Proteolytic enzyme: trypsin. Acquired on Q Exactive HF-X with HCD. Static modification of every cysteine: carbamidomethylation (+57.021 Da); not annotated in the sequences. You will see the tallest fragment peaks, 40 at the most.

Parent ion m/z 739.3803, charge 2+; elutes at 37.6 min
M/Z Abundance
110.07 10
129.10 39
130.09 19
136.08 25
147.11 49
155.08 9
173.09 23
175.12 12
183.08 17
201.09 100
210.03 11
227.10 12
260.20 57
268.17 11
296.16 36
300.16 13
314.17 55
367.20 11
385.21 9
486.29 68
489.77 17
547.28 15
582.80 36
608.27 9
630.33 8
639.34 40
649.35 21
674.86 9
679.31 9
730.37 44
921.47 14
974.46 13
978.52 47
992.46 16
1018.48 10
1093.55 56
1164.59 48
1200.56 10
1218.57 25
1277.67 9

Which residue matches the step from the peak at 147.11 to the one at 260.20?
Delta = 113.09; match: leucine or isoleucine (L/I) (residue mass 113.08).

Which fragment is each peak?
- b2, 201.09
- y4, 486.29
- y2, 260.20
- y10, 1093.55
- b3, 314.17
- y1, 147.11
- y11, 1164.59
- y9, 978.52
- parent-18^2, 730.37
- y12^2, 639.34
- y1-18, 129.10
- y11^2, 582.80
- b3-18, 296.16
- b12, 1218.57
- immonium Y, 136.08
- a2, 173.09
- y5, 649.35
- y1-17, 130.09
- b2-18, 183.08
- y9^2, 489.77
- b10, 992.46
- y10^2, 547.28
- int(LAD), 300.16
- b10-18, 974.46
- int(PE), 227.10
- b4-18, 367.20
- b12-18, 1200.56
- b4, 385.21
- y13^2, 674.86
- y12, 1277.67

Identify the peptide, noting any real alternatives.
* EALADGGSKYPEIK (secure, 99%)

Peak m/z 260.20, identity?
m/z 260.20 is y2: the last 2 residues (IK), charge 1+.

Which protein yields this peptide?
Serine hydroxymethyltransferase (SHMT2, D8LUA3), residues 450 to 463.

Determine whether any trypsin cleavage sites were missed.
1 found, after K9.